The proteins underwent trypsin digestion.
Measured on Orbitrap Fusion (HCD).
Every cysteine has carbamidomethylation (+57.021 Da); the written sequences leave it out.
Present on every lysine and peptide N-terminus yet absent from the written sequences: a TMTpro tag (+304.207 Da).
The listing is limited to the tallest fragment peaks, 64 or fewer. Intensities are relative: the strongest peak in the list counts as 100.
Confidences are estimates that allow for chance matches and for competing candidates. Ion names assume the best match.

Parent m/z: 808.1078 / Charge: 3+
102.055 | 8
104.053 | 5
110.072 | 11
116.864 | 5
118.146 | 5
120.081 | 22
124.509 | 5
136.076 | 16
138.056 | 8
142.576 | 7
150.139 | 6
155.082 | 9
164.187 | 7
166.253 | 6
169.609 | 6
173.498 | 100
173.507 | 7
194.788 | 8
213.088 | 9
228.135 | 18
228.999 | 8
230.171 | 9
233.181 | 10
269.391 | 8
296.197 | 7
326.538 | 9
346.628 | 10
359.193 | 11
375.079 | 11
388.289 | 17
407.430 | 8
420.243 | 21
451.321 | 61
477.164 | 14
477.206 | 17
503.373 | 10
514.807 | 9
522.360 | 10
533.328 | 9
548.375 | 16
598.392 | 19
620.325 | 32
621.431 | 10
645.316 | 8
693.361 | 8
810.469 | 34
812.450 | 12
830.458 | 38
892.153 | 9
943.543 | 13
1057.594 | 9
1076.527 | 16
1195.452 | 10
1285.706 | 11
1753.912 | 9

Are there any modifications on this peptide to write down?
Yes. To report: deamidation on N1.

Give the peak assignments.
y1 +K: 451.321
y2 +F: 598.392
y4 +PD: 810.469
b1 +N(deam): 420.243
b3 +AE: 620.325
b5 +PL: 830.458
b6 +I: 943.543
b7 +N: 1057.594
b9 +LD: 1285.706
b5-H2O: 812.450
immonium E: 102.055
immonium F: 120.081

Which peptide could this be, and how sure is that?
N(deam)AEPLINLDVNNPDFK, probability 99%

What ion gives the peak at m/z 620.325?
The identity of the m/z 620.325 peak is b3: the first 3 residues (NAE), charge 1+.